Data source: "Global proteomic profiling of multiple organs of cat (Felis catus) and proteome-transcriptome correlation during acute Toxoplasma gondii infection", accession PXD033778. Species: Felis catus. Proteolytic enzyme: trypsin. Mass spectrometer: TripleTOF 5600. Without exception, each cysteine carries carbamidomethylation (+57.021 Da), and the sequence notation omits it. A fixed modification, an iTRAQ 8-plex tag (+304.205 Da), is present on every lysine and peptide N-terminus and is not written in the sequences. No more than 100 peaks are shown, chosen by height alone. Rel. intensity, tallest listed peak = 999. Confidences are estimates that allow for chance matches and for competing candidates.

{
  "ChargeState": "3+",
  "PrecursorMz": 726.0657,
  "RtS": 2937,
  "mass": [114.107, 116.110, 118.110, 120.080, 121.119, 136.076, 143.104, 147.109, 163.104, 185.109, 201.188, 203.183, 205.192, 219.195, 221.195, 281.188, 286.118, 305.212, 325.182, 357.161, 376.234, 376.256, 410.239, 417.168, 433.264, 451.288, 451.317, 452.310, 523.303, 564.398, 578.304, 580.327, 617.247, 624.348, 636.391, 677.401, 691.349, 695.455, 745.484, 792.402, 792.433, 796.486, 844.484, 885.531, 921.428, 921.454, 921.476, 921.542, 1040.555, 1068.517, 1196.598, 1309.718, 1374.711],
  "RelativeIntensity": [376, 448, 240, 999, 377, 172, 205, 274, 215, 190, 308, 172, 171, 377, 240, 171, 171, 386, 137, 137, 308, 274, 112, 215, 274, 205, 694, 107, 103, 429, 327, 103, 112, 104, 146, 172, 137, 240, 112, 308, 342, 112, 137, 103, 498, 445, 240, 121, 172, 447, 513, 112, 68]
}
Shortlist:
- AGPFDEFQIATMLK	almost certain, 99%
Error: -4.9 ppm
Matched intensity: 43%
Backbone bonds with an ion: 11 of 13
Protein match: non-specific serine/threonine protein kinase (STK26, A0ABI7W4N9)
Stretches of unproven order: P3-F4, I9-A10
Ions assigned: reporter ion at 114.107; reporter ion at 116.110; reporter ion at 118.110; reporter ion at 121.119; intact tag at 305.212; b1 at 376.256; b2 at 433.264; y1 at 451.317; y2 at 564.398; b4 at 677.401; y3 at 695.455; b5 at 792.433; y4 at 796.486; b6 at 921.454; b7 at 1068.517; b8 at 1196.598